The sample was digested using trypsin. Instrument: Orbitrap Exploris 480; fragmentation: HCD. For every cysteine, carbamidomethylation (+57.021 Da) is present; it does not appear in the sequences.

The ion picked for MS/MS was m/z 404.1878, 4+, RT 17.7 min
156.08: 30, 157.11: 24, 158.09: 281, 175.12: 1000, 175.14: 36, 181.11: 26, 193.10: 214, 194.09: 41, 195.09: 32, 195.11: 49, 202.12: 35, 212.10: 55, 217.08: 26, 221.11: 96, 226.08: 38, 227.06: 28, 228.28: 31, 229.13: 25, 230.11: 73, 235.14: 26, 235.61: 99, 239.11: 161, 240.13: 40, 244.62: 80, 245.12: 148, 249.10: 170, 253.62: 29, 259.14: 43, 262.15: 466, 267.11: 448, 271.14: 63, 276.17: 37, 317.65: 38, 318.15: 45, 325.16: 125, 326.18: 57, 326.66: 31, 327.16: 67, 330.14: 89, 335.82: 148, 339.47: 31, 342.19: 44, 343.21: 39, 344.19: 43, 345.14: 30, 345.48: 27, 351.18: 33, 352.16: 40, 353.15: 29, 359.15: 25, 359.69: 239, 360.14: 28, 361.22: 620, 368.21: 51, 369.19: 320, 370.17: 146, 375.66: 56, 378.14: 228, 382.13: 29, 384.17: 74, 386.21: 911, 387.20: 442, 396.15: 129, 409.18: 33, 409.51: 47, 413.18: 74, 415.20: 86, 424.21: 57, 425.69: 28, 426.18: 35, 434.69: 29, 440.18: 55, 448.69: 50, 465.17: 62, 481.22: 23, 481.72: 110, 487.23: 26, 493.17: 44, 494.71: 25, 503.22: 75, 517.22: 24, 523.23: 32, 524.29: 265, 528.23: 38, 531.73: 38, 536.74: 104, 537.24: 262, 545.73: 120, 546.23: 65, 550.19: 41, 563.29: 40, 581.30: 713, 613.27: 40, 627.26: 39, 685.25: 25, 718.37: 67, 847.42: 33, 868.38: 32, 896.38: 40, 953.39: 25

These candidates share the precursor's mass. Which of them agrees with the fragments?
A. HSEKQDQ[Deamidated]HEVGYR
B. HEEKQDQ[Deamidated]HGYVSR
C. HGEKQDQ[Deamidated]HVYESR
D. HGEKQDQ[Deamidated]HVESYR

B, peptide HEEKQDQ[Deamidated]HGYVSR. Compare the matched b and y ions: 2 for A, 19 for B, 6 for C and 6 for D.

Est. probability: 99%
What each peak is:
* 157.11 = y(1)-H2O
* 158.09 = y(1)-NH3
* 175.12 = y(1)
* 181.11 = y(3) 2+
* 195.09 = int(HG)
* 239.11 = a(2)
* 245.12 = y(2)-NH3
* 249.10 = b(2)-H2O
* 253.62 = b(4)-H2O 2+
* 262.15 = y(2)
* 267.11 = b(2)
* 317.65 = b(5)-H2O 2+
* 318.15 = b(5)-NH3 2+
* 326.66 = b(5) 2+
* 343.21 = y(3)-H2O
* 344.19 = y(3)-NH3
* 359.69 = y(6) 2+
* 361.22 = y(3)
* 375.66 = b(6)-NH3 2+
* 378.14 = b(3)-H2O
* 384.17 = b(6) 2+
* 396.15 = b(3)
* 415.20 = y(7)-H2O 2+
* 424.21 = y(7) 2+
* 440.18 = b(7)-NH3 2+
* 448.69 = b(7) 2+
* 481.72 = y(8) 2+
* 517.22 = b(8) 2+
* 524.29 = y(4)
* 536.74 = y(9)-H2O 2+
* 537.24 = y(9)-NH3 2+
* 545.73 = b(9) 2+
* 563.29 = y(5)-H2O
* 581.30 = y(5)
* 627.26 = b(10) 2+
* 718.37 = y(6)
* 868.38 = a(7)
* 896.38 = b(7)